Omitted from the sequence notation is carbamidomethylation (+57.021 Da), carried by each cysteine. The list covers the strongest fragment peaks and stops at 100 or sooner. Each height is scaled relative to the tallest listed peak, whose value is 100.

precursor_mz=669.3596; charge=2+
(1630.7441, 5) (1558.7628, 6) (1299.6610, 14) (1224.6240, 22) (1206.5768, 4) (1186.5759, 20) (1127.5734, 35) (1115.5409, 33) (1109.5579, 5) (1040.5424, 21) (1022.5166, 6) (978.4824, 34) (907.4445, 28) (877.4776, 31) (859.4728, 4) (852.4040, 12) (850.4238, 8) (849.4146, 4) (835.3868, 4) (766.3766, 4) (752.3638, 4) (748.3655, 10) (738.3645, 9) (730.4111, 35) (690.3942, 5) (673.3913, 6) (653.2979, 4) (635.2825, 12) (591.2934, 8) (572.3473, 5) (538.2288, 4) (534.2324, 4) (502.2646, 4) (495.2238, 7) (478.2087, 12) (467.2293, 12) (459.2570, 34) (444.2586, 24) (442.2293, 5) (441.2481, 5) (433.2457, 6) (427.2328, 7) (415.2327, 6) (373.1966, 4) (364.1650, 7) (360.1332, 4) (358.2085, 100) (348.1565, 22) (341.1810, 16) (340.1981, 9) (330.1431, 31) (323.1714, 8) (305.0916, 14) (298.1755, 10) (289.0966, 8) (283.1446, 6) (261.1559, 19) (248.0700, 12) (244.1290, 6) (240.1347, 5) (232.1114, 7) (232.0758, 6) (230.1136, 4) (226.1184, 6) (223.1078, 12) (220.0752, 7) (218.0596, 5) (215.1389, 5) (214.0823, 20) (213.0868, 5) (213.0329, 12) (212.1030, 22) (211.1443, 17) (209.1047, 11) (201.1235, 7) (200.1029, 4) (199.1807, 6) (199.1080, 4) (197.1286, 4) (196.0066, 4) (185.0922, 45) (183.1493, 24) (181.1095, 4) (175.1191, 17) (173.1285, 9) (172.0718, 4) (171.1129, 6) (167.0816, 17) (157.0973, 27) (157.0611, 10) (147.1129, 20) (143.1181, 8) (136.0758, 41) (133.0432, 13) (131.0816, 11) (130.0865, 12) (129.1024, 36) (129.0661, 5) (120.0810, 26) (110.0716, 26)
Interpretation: IPSYFGTITPNK [99%]
PTMs: none
Elemental formula: C63H96N14O18
Error: +1.5 ppm
Bonds covered: 11 of 11
Fragment annotation: imm F 120.0810, y1-H2O 129.1024, y1-NH3 130.0865, imm Y 136.0758, y1 147.1129, a2 183.1493, b2 211.1443, y2-NH3 244.1290, y2 261.1559, b3 298.1755, int. PSY-H2O 330.1431, y3-H2O 340.1981, y3-NH3 341.1810, int. PSY 348.1565, y3 358.2085, y4-H2O 441.2481, y4-NH3 442.2293, y4 459.2570, int. PSYF 495.2238, int. PSYFGT 653.2979, y6 673.3913, y7 730.4111, b7-H2O 748.3655, b7 766.3766, y8-H2O 859.4728, y8 877.4776, y9 1040.5424, y10-H2O 1109.5579, y10 1127.5734, y11 1224.6240

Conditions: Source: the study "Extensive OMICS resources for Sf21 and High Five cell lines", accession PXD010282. Species in the dataset: Spodoptera frugiperda and Trichoplusia ni. The sample: strain: Sf21; material: cells; extract: tryptic peptides, high pH reversed-phase prefractionated; method: MaxQuant Andromeda peak list, HCD FTMS. Proteins were proteolysed with trypsin. The software merged each recognised isotope cluster into one peak at charge 1.